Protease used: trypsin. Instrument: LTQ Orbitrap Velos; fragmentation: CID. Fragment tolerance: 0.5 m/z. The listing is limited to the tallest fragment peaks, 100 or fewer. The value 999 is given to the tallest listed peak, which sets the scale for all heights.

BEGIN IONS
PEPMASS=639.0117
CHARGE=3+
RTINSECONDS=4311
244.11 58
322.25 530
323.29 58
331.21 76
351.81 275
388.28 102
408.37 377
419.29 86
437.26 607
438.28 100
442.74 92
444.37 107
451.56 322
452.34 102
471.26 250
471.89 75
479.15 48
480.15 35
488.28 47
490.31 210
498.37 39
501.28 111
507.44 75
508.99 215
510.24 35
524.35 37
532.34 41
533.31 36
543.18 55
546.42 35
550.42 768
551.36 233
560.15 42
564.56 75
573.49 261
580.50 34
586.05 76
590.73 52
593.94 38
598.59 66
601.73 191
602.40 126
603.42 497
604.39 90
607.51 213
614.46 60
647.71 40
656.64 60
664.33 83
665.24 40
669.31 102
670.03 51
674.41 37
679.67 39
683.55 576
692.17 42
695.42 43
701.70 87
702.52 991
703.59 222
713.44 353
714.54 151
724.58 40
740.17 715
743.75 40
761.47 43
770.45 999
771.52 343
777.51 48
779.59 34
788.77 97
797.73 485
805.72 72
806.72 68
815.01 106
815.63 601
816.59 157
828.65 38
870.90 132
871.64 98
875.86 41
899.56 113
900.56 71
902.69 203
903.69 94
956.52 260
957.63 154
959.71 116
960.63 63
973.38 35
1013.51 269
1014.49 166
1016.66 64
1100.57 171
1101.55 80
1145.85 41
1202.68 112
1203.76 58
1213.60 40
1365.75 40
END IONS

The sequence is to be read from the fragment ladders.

The 3+ precursor ion, m/z 639.0117, has neutral mass 1914.013 Da.

For the y series, read from the C-terminus and start from water plus a proton (19.018):
y2 322.25: +303.23 = tentatively F + R, or M(+15.99) + R, order unknown
y3 437.26: +115.01 = D
y4 550.42: +113.16 = L/I
y5 713.44: +163.02 = Y
y6 770.45: +57.01 = G
y7 899.56: +129.11 = E
y8 956.52: +56.96 = G
y9 1013.51: +56.99 = G
y10 1100.57: +87.06 = S
y11 1213.60: +113.03 = L/I
What remains between the final y ion and the whole peptide (MH+)? 701.42 = unidentified residues

The b series is read from the N-terminus and starts from a proton (1.007):
b1 419.29: +418.28 = N with the terminal +304.21
b2 490.31: +71.02 = A
b3 603.42: +113.11 = L/I
b4 702.52: +99.10 = V
b5 815.63: +113.11 = L/I
b6 902.69: +87.06 = S
b7 959.71: +57.02 = G
b8 1016.66: +56.95 = G
b9 1145.85: +129.19 = E
b10 1202.68: +56.83 = G
b11 1365.75: +163.07 = Y

That gives (+304.21)-NALVLSGGEGYLD[gap 303.23]; these steps do not settle the rest. L is written for L/I.

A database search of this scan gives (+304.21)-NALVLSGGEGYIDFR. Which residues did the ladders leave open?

303.23: FR, 303.170 by calculation
Whole peptide: calculated 1914.015 Da, measured 1914.013.

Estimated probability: 0.99
Labelled peaks:
322.25 y2
437.26 y3
550.42 y4
713.44 y5
770.45 y6
899.56 y7
956.52 y8
1013.51 y9
507.44 y9 2+
1100.57 y10
1213.60 y11
607.51 y11 2+
419.29 b1
490.31 b2
603.42 b3
702.52 b4
351.81 b4 2+
815.63 b5
408.37 b5 2+
902.69 b6
959.71 b7
1016.66 b8
508.99 b8 2+
1145.85 b9
573.49 b9 2+
1202.68 b10
1365.75 b11
683.55 b11 2+
740.17 b12 2+
797.73 b13 2+
870.90 b14 2+
532.34 y4-H2O
695.42 y5-H2O
438.28 y3 isotope
551.36 y4 isotope
604.39 b3 isotope
703.59 b4 isotope
714.54 y5 isotope
771.52 y6 isotope
816.59 b5 isotope
900.56 y7 isotope
903.69 b6 isotope
957.63 y8 isotope
960.63 b7 isotope
1014.49 y9 isotope
1101.55 y10 isotope
1203.76 b10 isotope